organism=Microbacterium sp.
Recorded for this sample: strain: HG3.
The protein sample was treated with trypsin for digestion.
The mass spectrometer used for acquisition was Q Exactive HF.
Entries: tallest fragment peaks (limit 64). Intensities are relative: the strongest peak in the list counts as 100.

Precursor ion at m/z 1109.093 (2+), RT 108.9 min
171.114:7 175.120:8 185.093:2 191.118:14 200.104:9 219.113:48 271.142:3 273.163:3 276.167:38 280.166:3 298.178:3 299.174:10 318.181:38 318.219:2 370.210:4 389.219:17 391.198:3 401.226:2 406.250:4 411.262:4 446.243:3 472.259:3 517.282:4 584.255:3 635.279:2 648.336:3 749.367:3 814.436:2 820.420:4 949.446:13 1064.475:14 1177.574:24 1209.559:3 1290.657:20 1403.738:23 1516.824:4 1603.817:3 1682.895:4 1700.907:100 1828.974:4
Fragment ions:
- y1, 175.120
- y2, 276.167
- y3, 391.198
- y6, 648.336
- y7, 749.367
- y8, 820.420
- y9, 949.446
- y10, 1064.475
- y11, 1177.574
- y12, 1290.657
- y13, 1403.738
- y14, 1516.824
- y16, 1700.907
- y17, 1828.974
- b2, 219.113
- b3, 318.181
- b4, 389.219
- b5, 517.282
- b8, 814.436
- y4-H2O, 472.259
- y16-H2O, 1682.895
- a2, 191.118
- internal-VA, 171.114
- internal-PS, 185.093
- internal-AQ, 200.104
- internal-PSI-H2O, 280.166
- internal-PSI, 298.178
- internal-VAQ, 299.174
- internal-PSIL, 411.262
- internal-FVAQ, 446.243
ID: AFVAQPSILILDEATSAVDTR (prob. 0.99)
PTMs: none
Monoisotopic mass: 2216.1689 Da
Share of listed intensity explained: 94%
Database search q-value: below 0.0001
Measured neutral mass: 2216.171 Da